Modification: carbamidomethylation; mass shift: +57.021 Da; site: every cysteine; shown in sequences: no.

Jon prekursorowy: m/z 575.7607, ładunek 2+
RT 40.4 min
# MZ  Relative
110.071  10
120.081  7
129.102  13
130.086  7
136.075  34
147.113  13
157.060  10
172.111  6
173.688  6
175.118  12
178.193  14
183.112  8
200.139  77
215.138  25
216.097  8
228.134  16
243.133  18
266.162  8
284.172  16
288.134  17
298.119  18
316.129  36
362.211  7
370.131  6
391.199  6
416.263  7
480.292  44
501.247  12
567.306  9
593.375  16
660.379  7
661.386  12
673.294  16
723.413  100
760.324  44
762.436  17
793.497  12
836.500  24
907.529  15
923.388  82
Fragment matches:
175.118: y1
501.247: y3
673.294: y5
760.324: y6
923.388: y7
228.134: b2
391.199: b3
200.139: a2
136.075: immonium Y
First choice: NLYSGDYYR 0.99
Molecular formula: C52H71N13O17
Precursor mass error: -1.9 ppm
Intensity explained: 37%
Cleavages seen: 5 of 8
Organism: Homo sapiens
Order taken from the database: N1-L2, G5-D6

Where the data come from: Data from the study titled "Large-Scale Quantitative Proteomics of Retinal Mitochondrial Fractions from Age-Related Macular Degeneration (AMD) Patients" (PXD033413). Sample species: Homo sapiens. Enzyme: trypsin. For these measurements the instrument was Orbitrap Fusion Lumos.